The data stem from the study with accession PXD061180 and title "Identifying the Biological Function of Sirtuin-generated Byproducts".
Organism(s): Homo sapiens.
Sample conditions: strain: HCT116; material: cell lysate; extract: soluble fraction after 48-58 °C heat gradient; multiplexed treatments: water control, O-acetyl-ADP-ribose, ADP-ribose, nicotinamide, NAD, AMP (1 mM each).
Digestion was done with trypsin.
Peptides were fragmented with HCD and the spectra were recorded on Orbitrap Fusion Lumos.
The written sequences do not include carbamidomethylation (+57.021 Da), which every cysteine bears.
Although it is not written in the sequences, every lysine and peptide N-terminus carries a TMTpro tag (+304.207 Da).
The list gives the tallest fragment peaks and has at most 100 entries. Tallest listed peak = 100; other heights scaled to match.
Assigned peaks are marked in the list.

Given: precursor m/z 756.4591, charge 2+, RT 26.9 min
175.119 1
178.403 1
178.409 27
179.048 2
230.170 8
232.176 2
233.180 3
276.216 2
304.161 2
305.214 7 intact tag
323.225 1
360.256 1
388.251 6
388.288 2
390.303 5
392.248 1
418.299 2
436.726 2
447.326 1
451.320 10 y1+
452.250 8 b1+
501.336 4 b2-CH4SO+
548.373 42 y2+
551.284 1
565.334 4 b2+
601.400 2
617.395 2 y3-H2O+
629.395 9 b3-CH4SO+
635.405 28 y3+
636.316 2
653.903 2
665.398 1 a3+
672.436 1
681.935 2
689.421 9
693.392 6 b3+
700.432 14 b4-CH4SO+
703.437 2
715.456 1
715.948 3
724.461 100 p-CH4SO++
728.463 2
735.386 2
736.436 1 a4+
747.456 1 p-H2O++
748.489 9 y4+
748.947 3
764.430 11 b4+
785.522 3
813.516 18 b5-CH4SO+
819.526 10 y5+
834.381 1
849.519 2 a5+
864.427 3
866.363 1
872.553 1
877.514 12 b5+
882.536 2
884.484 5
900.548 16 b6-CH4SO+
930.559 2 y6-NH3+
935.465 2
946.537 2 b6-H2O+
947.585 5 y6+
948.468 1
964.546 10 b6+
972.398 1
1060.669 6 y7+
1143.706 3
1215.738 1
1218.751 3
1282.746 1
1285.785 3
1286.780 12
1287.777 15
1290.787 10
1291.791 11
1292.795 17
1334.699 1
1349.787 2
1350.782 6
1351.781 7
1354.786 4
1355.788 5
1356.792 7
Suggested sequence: M(ox)LQAISPK (0.90) / M(ox)LQALSPK (0.10)
Modified residues: oxidation on M1
Elemental formula: C55[13C]14H120N12[15N]4O18S
Theoretical neutral mass: 1510.9038 Da
Precursor mass error: -0.1 ppm
Share of listed intensity explained: 60%
Residues whose order the peaks leave open: none